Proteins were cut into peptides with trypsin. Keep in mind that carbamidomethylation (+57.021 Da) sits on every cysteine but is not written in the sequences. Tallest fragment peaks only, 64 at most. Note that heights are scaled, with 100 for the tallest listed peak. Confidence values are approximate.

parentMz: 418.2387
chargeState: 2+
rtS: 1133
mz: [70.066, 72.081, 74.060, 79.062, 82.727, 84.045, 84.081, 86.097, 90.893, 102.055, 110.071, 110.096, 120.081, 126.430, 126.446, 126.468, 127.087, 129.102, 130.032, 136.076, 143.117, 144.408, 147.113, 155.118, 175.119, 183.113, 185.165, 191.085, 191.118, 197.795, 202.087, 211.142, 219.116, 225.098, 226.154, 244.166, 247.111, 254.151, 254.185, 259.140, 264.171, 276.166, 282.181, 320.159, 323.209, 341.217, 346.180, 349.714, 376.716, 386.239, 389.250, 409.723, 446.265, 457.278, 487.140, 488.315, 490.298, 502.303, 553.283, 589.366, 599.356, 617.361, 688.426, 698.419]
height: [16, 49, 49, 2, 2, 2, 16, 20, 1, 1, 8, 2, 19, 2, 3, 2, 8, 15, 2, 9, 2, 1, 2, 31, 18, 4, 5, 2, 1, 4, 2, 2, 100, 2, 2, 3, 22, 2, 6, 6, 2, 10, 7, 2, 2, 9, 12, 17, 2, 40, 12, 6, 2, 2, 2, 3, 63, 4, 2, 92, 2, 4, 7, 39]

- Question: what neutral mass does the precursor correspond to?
  The value is 834.463 Da, the product of (m/z − 1.00728) and 2.

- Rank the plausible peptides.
  M[Oxidation]VVTLTR - 99%

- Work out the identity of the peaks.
  72.08 (Imm-V); 74.06 (Imm-T); 86.10 (Imm-L/I); 175.12 (y1+); 183.11 (b2-CH4SO+); 219.12 (a2+); 247.11 (b2+); 259.14 (y2-NH3+); 276.17 (y2+); 282.18 (b3-CH4SO+); 346.18 (b3+); 386.24 (precursor-CH4SO++); 389.25 (y3+); 409.72 (precursor-NH3++); 490.30 (y4+); 589.37 (y5+)

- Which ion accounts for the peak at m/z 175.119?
  The identity of the m/z 175.119 peak is y1+: the last residue (R), charge 1+.